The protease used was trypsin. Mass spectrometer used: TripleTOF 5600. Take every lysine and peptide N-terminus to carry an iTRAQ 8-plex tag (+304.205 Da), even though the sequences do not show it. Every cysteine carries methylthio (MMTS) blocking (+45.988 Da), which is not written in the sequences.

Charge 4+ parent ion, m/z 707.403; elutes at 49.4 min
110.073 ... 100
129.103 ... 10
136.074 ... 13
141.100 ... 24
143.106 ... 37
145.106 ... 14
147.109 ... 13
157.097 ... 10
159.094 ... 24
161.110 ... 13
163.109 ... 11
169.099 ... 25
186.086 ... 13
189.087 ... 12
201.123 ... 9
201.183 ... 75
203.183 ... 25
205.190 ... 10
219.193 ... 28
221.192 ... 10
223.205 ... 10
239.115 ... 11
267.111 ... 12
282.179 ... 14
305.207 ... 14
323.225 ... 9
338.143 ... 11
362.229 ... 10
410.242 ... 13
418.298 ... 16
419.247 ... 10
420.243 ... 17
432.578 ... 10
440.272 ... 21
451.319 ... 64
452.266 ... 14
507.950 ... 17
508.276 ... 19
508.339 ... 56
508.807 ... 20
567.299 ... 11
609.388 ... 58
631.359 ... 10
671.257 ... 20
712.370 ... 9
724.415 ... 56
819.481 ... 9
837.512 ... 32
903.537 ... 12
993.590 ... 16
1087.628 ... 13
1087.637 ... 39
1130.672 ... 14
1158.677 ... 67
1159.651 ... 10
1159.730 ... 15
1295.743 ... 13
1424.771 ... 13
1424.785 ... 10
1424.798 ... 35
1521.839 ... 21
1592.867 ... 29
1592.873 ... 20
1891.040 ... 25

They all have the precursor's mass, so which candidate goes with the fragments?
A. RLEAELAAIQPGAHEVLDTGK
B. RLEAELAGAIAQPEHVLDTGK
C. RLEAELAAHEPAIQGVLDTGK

Answer: C

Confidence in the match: 0.98
Peak identities:
451.319 → y1
508.339 → y2
609.388 → y3
724.415 → y4
993.590 → y7
452.266 → b5(2+)
508.807 → b6(2+)
1087.637 → b7
1158.677 → b8
1295.743 → b9
1424.785 → b10
1521.839 → b11
507.950 → b11(3+)
1592.867 → b12
1891.040 → b15
819.481 → y5-18
129.103 → internal GV-28
157.097 → internal GV
169.099 → internal PA
186.086 → internal QG
239.115 → internal HE-28
267.111 → internal HE
410.242 → internal PAIQ
110.073 → immonium H